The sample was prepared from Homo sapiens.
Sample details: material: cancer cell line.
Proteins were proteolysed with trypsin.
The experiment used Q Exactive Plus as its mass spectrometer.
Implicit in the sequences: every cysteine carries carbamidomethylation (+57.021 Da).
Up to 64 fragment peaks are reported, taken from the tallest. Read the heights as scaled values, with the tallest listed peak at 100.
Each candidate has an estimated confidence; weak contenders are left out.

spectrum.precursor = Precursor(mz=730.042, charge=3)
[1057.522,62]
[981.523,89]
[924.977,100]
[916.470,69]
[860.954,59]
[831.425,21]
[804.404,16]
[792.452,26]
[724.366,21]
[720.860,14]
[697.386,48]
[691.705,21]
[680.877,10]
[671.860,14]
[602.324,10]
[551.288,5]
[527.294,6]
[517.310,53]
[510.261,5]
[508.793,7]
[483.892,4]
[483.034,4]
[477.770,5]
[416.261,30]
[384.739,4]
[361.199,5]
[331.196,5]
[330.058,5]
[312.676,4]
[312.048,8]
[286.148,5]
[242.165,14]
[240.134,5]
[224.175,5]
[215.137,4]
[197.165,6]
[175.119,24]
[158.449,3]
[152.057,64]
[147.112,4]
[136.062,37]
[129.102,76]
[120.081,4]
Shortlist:
* KLQLERPVS[Phospho]PETQADLQR 99%
Modified residues: phosphorylation on S9; Molecular formula: C90H155N28O33P; Share of listed intensity explained: 60%; Bonds covered: 7 of 17; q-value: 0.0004; From protein: NHS-like protein 3 (NHSL3, Q9P206); Residues: 921-938; Organism: Homo sapiens; Neutral mass: 2187.104 Da
Peak identities:
175.119  y1 +R
416.261  y3 +LQ
602.324  y5 +AD
831.425  y7 +TQ
1057.522  y9 +PE
242.165  b4++
384.739  b6++ +ER
286.148  y2-NH3
804.404  y14-H3PO4++
860.954  y15-H3PO4++
924.977  y16-H3PO4++
981.523  y17-H3PO4++
224.175  b2-H2O
517.310  b9-H3PO4++
680.877  b12-H3PO4++
720.860  b12-H2O++
697.386  prec-H3PO4+++
724.366  prec-NH3+++
527.294  QLER internal